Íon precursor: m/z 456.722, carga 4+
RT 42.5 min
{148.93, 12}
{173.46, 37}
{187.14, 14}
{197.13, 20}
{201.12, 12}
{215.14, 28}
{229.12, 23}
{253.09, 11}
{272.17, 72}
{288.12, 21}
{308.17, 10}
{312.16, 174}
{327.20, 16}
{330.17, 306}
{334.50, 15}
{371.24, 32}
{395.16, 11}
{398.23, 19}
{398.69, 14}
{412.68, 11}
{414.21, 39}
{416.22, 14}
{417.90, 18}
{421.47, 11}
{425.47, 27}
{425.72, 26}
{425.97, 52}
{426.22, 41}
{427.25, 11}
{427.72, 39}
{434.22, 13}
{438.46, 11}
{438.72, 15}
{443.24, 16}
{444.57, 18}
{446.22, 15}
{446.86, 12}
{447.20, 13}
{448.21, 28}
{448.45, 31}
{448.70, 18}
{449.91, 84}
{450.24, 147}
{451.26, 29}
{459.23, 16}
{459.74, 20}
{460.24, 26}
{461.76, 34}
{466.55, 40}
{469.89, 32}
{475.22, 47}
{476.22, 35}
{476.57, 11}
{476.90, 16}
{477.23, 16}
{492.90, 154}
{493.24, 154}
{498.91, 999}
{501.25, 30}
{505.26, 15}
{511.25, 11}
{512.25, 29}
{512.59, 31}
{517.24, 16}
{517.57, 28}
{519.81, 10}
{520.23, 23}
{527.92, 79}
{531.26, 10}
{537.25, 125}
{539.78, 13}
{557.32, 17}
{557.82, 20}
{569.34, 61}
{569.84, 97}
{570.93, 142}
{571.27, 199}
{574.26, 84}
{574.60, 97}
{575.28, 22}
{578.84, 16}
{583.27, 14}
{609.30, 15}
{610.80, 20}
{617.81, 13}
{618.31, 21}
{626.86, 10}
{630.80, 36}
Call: LTDPHGAQAHYQAVC(+57.02)R
Probability correct: 98%
Close rivals: none close
Modifications: carbamidomethylation on C15; Formula: C77H118N26O24S; Calculated mass: 1822.8533 Da; Bonds covered: 8 of 15; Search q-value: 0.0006; Protein's organism: Mus musculus; Residues the ladder does not order: G6-A9, H10-Q12, V14-R16
Fragment assignments: a2 (187.14) | b2-H2O (197.13) | b2 (215.14) | b3-H2O (312.16) | b3 (330.17) | y3 (434.22) | b9^2+ (446.22) | y12^3+ (466.55) | y13^3+ (498.91) | y4 (505.26) | y14^3+ (537.25) | y15^3+ (570.93) | y15^3+ 13C (571.27) | y11^2+ (630.80)

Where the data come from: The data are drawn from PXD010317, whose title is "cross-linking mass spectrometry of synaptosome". Organism: Mus musculus. Conditions of this sample: run type: fraction series; strain: C57BL/6; material: cerebellum; extract: synaptosome fraction; treatment: DSSO cross-linking; fraction: SCX fraction 19. Digestion was done with trypsin. The instrument in this experiment was LTQ Orbitrap Elite; ions were fragmented by CID.